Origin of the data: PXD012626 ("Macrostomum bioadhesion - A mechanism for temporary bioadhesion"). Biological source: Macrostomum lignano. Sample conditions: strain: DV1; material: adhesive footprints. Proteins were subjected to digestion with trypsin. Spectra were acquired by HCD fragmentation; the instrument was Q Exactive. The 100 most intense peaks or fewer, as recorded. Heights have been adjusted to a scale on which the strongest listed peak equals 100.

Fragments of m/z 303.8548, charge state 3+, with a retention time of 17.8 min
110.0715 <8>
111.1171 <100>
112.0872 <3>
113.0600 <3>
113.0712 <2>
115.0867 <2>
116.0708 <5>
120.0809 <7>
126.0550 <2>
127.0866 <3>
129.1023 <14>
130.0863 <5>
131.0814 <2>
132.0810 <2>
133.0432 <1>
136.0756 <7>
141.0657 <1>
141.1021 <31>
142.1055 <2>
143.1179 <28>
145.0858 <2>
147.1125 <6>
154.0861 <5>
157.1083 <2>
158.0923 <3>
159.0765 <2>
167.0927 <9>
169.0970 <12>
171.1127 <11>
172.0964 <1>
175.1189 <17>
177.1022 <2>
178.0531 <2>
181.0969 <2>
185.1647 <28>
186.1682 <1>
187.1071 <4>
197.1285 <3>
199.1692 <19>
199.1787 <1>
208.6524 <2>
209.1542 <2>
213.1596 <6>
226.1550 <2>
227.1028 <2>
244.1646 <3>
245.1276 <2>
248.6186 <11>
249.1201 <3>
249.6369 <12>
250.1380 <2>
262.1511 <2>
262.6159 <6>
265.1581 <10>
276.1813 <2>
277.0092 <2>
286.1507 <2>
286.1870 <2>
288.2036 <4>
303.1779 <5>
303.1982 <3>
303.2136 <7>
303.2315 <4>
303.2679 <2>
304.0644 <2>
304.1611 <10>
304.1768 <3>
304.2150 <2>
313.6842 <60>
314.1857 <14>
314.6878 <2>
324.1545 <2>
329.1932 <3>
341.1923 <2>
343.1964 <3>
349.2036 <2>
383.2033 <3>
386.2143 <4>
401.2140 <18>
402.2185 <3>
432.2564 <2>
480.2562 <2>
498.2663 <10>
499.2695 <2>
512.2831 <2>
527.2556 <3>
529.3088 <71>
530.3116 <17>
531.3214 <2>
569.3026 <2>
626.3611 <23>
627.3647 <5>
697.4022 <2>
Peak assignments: 147.1125: y1; 432.2564: y3; 529.3088: y4; 265.1581: y4^2; 626.3611: y5; 313.6842: y5^2; 697.4022: y6; 349.2036: y6^2; 213.1596: b2; 129.1023: y1-H2O; 130.0863: y1-NH3; 286.1870: y2-NH3; 512.2831: y4-NH3; 185.1647: a2; 324.1545: internal PPE; 383.2033: internal PER; 480.2562: internal PPER; 112.0872: imm R-NH3; 186.1682: a2 M+1; 314.1857: y5^2 M+1; 314.6878: y5^2 M+2; 530.3116: y4 M+1; 627.3647: y5 M+1
Suggested sequence: IVAPPERK
Assignment confidence: 99%
Modifications: none; Calculated monoisotopic mass: 908.5444 Da; Precursor mass error: -2.0 ppm; Cleavages seen: 5 of 7; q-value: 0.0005; Observed mass: 908.543 Da; Stretches of unproven order: I1-V2, E6-R7